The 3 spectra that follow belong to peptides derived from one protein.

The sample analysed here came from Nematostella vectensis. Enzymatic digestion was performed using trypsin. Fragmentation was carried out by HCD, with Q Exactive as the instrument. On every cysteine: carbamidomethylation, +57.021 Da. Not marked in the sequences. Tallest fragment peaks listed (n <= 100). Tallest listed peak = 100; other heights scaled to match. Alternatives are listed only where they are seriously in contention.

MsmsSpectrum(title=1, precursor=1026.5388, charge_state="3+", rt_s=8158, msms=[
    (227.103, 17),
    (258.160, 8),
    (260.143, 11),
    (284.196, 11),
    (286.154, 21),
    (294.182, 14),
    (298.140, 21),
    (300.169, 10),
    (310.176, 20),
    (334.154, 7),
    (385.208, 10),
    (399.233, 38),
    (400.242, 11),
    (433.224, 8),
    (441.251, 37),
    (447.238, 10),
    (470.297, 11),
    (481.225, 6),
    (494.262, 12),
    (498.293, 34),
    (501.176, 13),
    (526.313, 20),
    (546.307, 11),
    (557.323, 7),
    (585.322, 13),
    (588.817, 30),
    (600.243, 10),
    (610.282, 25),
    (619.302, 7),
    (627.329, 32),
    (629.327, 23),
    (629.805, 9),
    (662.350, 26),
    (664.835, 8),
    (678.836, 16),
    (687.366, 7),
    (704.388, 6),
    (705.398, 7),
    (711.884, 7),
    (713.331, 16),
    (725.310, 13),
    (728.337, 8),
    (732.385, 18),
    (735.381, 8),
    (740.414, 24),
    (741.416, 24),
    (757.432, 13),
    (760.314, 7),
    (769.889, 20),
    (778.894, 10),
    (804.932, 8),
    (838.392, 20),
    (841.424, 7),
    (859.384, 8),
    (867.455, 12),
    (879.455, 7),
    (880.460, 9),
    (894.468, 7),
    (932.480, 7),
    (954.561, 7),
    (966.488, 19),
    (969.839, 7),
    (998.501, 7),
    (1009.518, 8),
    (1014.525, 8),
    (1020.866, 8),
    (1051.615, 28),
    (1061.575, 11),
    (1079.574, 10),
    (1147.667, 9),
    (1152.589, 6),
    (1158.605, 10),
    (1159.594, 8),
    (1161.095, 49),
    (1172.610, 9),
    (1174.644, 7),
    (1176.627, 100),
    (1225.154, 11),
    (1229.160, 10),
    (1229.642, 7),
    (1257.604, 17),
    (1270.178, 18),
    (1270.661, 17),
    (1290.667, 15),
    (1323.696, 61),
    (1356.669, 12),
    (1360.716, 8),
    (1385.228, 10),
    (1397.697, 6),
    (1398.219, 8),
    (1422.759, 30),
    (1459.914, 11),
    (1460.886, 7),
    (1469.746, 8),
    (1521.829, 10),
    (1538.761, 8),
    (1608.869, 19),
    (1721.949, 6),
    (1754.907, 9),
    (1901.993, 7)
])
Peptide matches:
- GILDVMKPCQDVLSVVFPIKLDNGEYK: 99%
Ions assigned: 260.143 [int. MK]; 284.196 [b3]; 310.176 [y2]; 470.297 [a5]; 498.293 [b5]; 501.176 [int. PCQD]; 588.817 [y10++]; 600.243 [int. PCQDV]; 610.282 [y5]; 629.327 [b6]; 662.350 [y11++]; 678.836 [b12++]; 711.884 [y12++]; 713.331 [int. PCQDVL]; 725.310 [y6]; 735.381 [b13++]; 757.432 [b7]; 769.889 [b14-H2O++]; 778.894 [b14++]; 804.932 [y14++]; 838.392 [y7]; 966.488 [y8]; 969.839 [y25+++]; 1014.525 [b9]; 1020.866 [parent-NH3+++]; 1061.575 [y9-H2O]; 1079.574 [y9]; 1152.589 [y20-NH3++]; 1158.605 [y10-H2O]; 1159.594 [y10-NH3]; 1161.095 [y20++]; 1176.627 [y10]; 1225.154 [y21++]; 1257.604 [b11]; 1290.667 [y22++]; 1323.696 [y11]; 1356.669 [b12]; 1397.697 [y24++]; 1422.759 [y12]; 1469.746 [b13]; 1521.829 [y13]; 1538.761 [b14-H2O]; 1608.869 [y14]; 1721.949 [y15]; 1754.907 [b16]; 1901.993 [b17]

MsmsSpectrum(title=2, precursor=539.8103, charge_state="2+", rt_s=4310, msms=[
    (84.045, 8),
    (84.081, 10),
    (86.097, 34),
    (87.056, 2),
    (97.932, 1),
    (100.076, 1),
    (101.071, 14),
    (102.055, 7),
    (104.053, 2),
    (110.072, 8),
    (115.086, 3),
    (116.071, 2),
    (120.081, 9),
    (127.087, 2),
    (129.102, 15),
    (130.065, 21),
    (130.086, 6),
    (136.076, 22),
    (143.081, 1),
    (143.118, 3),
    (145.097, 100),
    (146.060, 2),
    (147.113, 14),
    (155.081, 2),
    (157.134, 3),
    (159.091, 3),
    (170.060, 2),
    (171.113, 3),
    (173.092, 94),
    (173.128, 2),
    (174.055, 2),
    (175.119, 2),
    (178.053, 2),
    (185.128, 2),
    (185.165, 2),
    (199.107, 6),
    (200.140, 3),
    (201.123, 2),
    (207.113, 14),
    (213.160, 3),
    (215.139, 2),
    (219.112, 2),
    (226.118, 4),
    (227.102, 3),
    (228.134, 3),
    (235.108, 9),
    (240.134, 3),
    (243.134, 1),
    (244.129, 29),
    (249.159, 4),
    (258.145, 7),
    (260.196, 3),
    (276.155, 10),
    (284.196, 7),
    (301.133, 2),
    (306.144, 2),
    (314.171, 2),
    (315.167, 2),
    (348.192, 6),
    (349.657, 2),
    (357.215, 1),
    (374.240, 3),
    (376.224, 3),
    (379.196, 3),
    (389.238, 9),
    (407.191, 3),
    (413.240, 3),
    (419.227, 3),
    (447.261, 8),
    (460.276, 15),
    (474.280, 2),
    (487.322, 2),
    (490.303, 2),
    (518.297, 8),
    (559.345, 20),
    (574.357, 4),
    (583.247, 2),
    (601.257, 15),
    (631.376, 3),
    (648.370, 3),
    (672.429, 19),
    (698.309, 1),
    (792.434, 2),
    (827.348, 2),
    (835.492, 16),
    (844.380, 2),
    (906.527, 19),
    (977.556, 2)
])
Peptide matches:
- TAAYIVAIEK: 99%
Ions assigned: 84.045 [imm E-H2O]; 84.081 [imm K-NH3]; 86.097 [imm L/I]; 102.055 [imm E]; 115.086 [int. AA-CO]; 129.102 [y1-H2O]; 130.086 [y1-NH3]; 136.076 [imm Y]; 143.081 [int. AA]; 143.118 [int. VA-CO]; 145.097 [a2]; 147.113 [y1]; 155.081 [b2-H2O]; 157.134 [int. AI-CO]; 171.113 [int. VA]; 173.092 [b2]; 185.128 [int. AI]; 185.165 [int. IV-CO]; 207.113 [int. AY-CO]; 213.160 [int. IV]; 215.139 [int. IE-CO]; 226.118 [b3-H2O]; 235.108 [int. AY]; 243.134 [int. IE]; 244.129 [b3]; 258.145 [y2-H2O]; 276.155 [y2]; 284.196 [int. IVA]; 306.144 [int. AAY]; 314.171 [int. AIE]; 348.192 [int. AYI]; 376.224 [int. YIV]; 379.196 [a4]; 389.238 [y3]; 407.191 [b4]; 413.240 [int. VAIE]; 419.227 [int. AAYI]; 447.261 [int. AYIV]; 460.276 [y4]; 559.345 [y5]; 672.429 [y6]; 835.492 [y7]; 906.527 [y8]

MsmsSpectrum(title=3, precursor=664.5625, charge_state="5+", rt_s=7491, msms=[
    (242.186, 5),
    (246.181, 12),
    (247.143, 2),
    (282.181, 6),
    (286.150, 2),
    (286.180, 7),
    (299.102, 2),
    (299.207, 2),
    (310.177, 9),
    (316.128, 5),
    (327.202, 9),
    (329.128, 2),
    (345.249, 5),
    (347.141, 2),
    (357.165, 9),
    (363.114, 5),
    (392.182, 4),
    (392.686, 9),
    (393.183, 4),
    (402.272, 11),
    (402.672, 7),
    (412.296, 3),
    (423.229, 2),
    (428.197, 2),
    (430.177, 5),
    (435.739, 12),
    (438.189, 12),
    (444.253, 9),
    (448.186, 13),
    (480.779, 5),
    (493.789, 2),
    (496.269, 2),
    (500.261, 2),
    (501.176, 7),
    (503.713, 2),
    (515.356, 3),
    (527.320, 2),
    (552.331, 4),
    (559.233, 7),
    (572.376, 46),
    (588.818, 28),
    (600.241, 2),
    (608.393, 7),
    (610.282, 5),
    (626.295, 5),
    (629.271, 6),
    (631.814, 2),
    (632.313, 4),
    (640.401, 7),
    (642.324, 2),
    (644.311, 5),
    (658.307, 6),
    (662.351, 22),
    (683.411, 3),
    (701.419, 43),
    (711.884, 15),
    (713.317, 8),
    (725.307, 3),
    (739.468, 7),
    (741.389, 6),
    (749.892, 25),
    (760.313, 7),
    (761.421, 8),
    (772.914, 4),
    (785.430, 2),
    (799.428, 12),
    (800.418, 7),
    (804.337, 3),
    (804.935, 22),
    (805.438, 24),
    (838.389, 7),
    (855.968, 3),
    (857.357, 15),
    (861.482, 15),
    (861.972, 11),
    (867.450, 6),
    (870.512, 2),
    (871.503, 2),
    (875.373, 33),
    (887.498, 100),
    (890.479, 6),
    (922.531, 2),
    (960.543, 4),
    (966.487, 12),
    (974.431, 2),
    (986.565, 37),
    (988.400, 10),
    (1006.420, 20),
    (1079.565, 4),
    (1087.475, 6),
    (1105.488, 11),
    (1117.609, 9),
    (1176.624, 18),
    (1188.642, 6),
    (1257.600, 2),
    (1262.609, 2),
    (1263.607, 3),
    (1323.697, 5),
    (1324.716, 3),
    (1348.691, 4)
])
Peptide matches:
- IKGILDVMKPCQDVLSVVFPIKLDNGEYK: 99%
Ions assigned: 242.186 [b2]; 282.181 [b3-NH3]; 299.207 [b3]; 310.177 [y2]; 412.296 [b4]; 500.261 [b13+++]; 501.176 [int. PCQD]; 588.818 [y10++]; 600.241 [int. PCQDV]; 610.282 [y5]; 640.401 [b6]; 662.351 [y11++]; 711.884 [y12++]; 725.307 [y6]; 739.468 [b7]; 741.389 [b13-NH3++]; 749.892 [b13++]; 761.421 [y13++]; 799.428 [b14++]; 804.935 [y14++]; 805.438 [y14++ M+1]; 838.389 [y7]; 855.968 [b15++]; 861.482 [y15++]; 870.512 [b8]; 890.479 [b16-H2O++]; 966.487 [y8]; 1079.565 [y9]; 1176.624 [y10]; 1323.697 [y11]

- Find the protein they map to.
  Glutamate dehydrogenase (NEMVEDRAFT_v1g243194, A7S6F3).

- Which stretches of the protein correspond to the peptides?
  IKGILDVMKPCQDVLSVVFPIKLDNGEYK (85-113), GILDVMKPCQDVLSVVFPIKLDNGEYK (87-113), TAAYIVAIEK (518-527).

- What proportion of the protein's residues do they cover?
  Of 540 residues, they cover 39 (7%).